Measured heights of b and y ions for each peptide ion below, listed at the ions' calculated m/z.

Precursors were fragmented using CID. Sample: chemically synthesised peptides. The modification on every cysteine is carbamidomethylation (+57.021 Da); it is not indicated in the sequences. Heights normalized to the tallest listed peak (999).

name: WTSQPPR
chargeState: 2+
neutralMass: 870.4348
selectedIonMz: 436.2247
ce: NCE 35
moz: [175.12,272.17,288.13,292.66,343.19,369.22,375.17,497.28,503.22,584.32,685.36,697.33]
RelativeIntensity: [40,50,410,20,20,659,30,90,210,999,160,10]
label: ["y1+","y2+","b2+","y5++","y6++","y3+","b3+","y4+","b4+","y5+","y6+","b6+"]

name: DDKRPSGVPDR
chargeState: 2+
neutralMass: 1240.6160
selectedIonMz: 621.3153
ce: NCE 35
moz: [442.24,506.29,563.80,612.31,727.37,855.43,1067.51]
RelativeIntensity: [20,999,120,150,60,10,80]
label: ["y8++","y9++","y10++","b5+","y7+","b8+","b10+"]

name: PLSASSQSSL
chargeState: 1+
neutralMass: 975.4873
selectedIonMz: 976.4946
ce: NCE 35
moz: [298.18,306.17,369.21,434.22,456.25,521.26,543.28,608.29,671.34,679.33,758.37,766.36,845.40,879.44]
RelativeIntensity: [90,20,160,80,400,100,210,270,999,270,799,430,699,100]
label: ["b3+","y3+","b4+","y4+","b5+","y5+","b6+","y6+","b7+","y7+","b8+","y8+","b9+","y9+"]

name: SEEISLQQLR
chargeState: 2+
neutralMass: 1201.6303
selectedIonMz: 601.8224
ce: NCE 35
moz: [175.12,217.08,288.20,346.12,372.72,416.26,459.21,493.79,544.32,546.24,558.31,657.40,659.32,744.44,787.38,857.52,915.44,986.56,1028.53]
RelativeIntensity: [50,110,130,300,20,230,340,180,460,140,50,200,150,999,110,250,110,140,240]
label: ["y1+","b2+","y2+","b3+","y6++","y3+","b4+","y8++","y4+","b5+","y9++","y5+","b6+","y6+","b7+","y7+","b8+","y8+","b9+"]

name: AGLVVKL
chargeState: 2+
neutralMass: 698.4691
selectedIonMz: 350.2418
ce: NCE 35
moz: [129.07,132.10,242.15,260.20,284.69,286.21,314.72,341.22,359.27,440.29,458.33,568.38,571.42,628.44]
RelativeIntensity: [140,210,400,160,130,719,50,579,779,290,999,330,250,110]
label: ["b2+","y1+","b3+","y2+","b6++","y5++","y6++","b4+","y3+","b5+","y4+","b6+","y5+","y6+"]

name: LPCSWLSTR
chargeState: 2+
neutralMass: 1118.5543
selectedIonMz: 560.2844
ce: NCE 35
moz: [211.14,276.17,363.20,371.17,455.22,458.21,476.28,503.74,644.29,662.36,749.39,757.37,909.42,1006.48]
RelativeIntensity: [20,20,80,40,80,20,80,999,20,80,130,20,190,20]
label: ["b2+","y2+","y3+","b3+","y7++","b4+","y4+","y8++","b5+","y5+","y6+","b6+","y7+","y8+"]

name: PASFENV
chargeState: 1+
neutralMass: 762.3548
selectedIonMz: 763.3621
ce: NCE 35
moz: [232.13,256.13,361.17,403.20,508.24,532.24,595.27,646.28,666.31]
RelativeIntensity: [40,60,30,150,90,999,130,599,30]
label: ["y2+","b3+","y3+","b4+","y4+","b5+","y5+","b6+","y6+"]

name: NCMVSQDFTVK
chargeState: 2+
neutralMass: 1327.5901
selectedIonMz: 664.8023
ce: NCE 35
moz: [246.18,275.08,305.17,347.23,406.12,412.71,462.25,494.30,505.19,527.77,592.22,607.78,609.32,720.28,737.38,824.41,835.31,923.48,982.38,1054.52,1083.42,1182.49]
RelativeIntensity: [50,320,10,110,420,20,40,110,370,20,70,100,160,40,100,999,60,470,50,460,100,90]
label: ["y2+","b2+","y5++","y3+","b3+","y7++","y8++","y4+","b4+","y9++","b5+","y10++","y5+","b6+","y6+","y7+","b7+","y8+","b8+","y9+","b9+","b10+"]

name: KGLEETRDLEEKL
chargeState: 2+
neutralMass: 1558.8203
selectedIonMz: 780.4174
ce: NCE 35
moz: [260.20,389.24,428.25,518.28,521.78,557.29,586.30,631.37,650.82,687.86,714.87,716.37,746.39,814.44,902.49,929.47,1003.54,1042.55,1132.58,1171.60,1261.63,1300.64,1431.73]
RelativeIntensity: [20,30,10,20,10,30,50,80,200,20,999,200,10,20,10,160,60,50,60,190,20,160,30]
label: ["y2+","y3+","b4+","y4+","b9++","b5+","b10++","y5+","b11++","y11++","b12++","y12++","y6+","b7+","y7+","b8+","y8+","b9+","y9+","b10+","y10+","b11+","y12+"]

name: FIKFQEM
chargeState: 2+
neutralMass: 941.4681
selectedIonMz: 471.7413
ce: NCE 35
moz: [150.06,261.16,268.67,279.10,332.69,341.67,389.25,397.22,398.21,407.16,536.32,554.23,664.38,682.32,793.42,795.41]
RelativeIntensity: [90,390,40,80,10,50,100,130,90,50,30,70,220,999,350,50]
label: ["y1+","b2+","b4++","y2+","b5++","y5++","b3+","b6++","y6++","y3+","b4+","y4+","b5+","y5+","b6+","y6+"]

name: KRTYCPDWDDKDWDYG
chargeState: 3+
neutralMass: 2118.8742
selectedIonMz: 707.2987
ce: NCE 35
moz: [239.10,285.20,354.13,355.18,386.25,403.70,449.68,461.22,540.21,549.31,554.26,600.24,611.77,655.24,669.28,733.33,783.33,790.84,806.40,867.82,883.88,898.36,918.35,921.42,941.40,996.40,1013.38,1022.93,1107.50,1199.46,1337.56]
RelativeIntensity: [70,30,20,40,10,20,10,280,50,40,130,30,170,30,250,40,40,110,10,10,220,70,20,100,999,40,120,40,10,80,10]
label: ["y2+","b2+","y3+","b5++","b3+","b6++","y7++","b7++","y4+","b4+","b8++","y9++","b9++","y5+","b10++","b11++","y6+","b12++","b6+","y13++","b13++","y7+","y14++","b7+","b14++","y15++","y8+","b15++","b8+","y9+","b10+"]

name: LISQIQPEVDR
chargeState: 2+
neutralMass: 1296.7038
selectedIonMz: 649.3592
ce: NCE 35
moz: [227.18,290.15,314.21,372.19,389.21,428.73,442.27,492.76,518.26,536.28,555.35,592.82,615.31,683.41,743.37,780.46,856.45,909.50,984.51,1008.57,1071.54,1123.60]
RelativeIntensity: [119,51,34,34,51,34,102,34,169,576,423,119,999,339,626,51,254,17,68,85,322,34]
label: ["b2+","y2+","b3+","y6++","y3+","y7++","b4+","y8++","y4+","y9++","b5+","y10++","y5+","b6+","y6+","b7+","y7+","b8+","y8+","b9+","y9+","b10+"]

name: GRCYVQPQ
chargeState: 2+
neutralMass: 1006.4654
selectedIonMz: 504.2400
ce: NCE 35
moz: [147.08,244.13,372.19,382.68,431.21,471.26,537.22,636.29,764.35,794.35]
RelativeIntensity: [30,759,90,10,70,10,10,170,999,10]
label: ["y1+","y2+","y3+","b6++","b7++","y4+","b4+","b5+","b6+","y6+"]

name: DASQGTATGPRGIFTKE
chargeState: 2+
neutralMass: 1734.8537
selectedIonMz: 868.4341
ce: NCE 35
moz: [276.16,377.20,402.16,459.18,524.27,550.26,560.23,588.82,631.27,637.36,639.35,667.86,680.34,694.38,730.86,732.32,775.40,789.34,794.91,810.92,850.48,947.53,1004.55,1042.49,1099.51,1105.60,1176.64,1212.60,1277.68,1334.71,1359.67,1460.71,1462.76]
RelativeIntensity: [60,100,10,20,150,10,20,20,30,20,20,130,20,70,40,110,300,20,80,999,310,150,390,100,30,340,240,380,90,210,360,250,20]
label: ["y2+","y3+","b4+","b5+","y4+","b12++","b6+","y11++","b7+","y5+","y12++","y13++","b14++","y6+","b15++","b8+","y15++","b9+","b16++","y16++","y7+","y8+","y9+","b11+","b12+","y10+","y11+","b13+","y12+","y13+","b14+","b15+","y14+"]